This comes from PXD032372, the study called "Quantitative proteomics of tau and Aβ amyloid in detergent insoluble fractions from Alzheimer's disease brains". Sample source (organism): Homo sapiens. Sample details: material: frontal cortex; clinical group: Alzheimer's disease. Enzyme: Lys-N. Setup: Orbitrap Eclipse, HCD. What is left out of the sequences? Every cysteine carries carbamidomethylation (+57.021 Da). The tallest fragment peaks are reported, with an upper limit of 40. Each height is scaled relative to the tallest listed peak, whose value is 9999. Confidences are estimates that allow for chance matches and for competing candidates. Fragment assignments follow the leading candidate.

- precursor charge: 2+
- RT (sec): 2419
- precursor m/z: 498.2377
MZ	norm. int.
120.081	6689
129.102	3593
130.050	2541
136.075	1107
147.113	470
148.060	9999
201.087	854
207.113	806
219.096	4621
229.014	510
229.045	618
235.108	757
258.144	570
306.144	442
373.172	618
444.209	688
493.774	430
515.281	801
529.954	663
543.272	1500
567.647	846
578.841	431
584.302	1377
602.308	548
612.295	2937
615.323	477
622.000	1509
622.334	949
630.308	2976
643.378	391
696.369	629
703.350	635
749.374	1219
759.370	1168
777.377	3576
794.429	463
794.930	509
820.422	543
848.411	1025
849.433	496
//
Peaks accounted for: y1 148.060, y2 219.096, b2 258.144, b3 373.172, b4 444.209, b5 543.272, b6 630.308, b7 777.377, b8 848.411, y1-H2O 130.050, y2-H2O 201.087, b6-H2O 612.295, b7-H2O 759.370, a5 515.281, a8 820.422, int(SF-CO) 207.113, int(SF) 235.108, int(SFA) 306.144, Imm-F 120.081
Proposed peptide: KEDAVSFAE
Probability correct: 0.99
Modifications: none | Calculated monoisotopic mass: 994.4607 Da | Precursor mass error: +0.1 ppm | Intensity explained: 71% | Cleavages seen: 7 of 8 | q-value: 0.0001 | Protein: NADH dehydrogenase [ubiquinone] iron-sulfur protein 4, mitochondrial (NDUFS4, O43181) | Species: Homo sapiens | Observed mass: 994.461 Da | Residues the ladder does not order: K1-E2